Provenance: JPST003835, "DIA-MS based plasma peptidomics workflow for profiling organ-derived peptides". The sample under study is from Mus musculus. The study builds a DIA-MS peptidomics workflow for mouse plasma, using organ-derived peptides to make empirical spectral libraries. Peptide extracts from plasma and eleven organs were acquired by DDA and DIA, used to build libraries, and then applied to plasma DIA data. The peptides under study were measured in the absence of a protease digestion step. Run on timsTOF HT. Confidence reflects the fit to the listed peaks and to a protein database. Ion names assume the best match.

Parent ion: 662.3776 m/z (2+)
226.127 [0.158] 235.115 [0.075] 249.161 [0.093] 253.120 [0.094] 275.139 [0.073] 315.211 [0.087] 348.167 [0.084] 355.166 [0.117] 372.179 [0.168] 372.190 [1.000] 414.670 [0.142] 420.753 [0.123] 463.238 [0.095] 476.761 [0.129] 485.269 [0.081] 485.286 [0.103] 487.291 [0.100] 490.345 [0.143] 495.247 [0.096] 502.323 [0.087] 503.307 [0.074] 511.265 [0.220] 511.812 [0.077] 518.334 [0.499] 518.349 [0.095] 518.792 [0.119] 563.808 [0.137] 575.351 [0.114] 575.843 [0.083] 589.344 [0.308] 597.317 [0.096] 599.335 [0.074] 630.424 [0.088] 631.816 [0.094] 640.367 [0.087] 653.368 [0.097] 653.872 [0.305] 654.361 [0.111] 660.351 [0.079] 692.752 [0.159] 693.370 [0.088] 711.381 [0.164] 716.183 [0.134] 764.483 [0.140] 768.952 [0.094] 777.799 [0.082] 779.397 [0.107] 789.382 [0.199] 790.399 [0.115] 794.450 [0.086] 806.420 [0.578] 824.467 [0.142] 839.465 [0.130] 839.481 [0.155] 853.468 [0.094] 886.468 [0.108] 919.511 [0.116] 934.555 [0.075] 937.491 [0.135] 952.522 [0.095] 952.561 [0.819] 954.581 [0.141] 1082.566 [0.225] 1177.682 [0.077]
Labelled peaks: 275.139 y2 | 355.166 y3-NH3 | 372.190 y3 | 485.269 y4 | 487.291 IYLP internal | 490.345 a4 | 518.334 b4 | 589.344 b10++ | 653.368 prec-H2O++ | 653.872 prec-NH3++ | 660.351 PHSLPQ internal | 789.382 y7-NH3 | 806.420 y7 | 839.481 b7 | 919.511 y8 | 934.555 b8-H2O | 952.561 b8 | 1082.566 y9 | 1177.682 b10
First choice: KIYLPHSLPQQ
Reliability: firm
Also possible: none
Formula: C62H98N16O16
Monoisotopic mass: 1322.7347 Da
Mass error: +4.5 ppm
Backbone bonds with an ion: 7 of 10
Organism: Mus musculus
Stretches of unproven order: K1-I2, P5-S7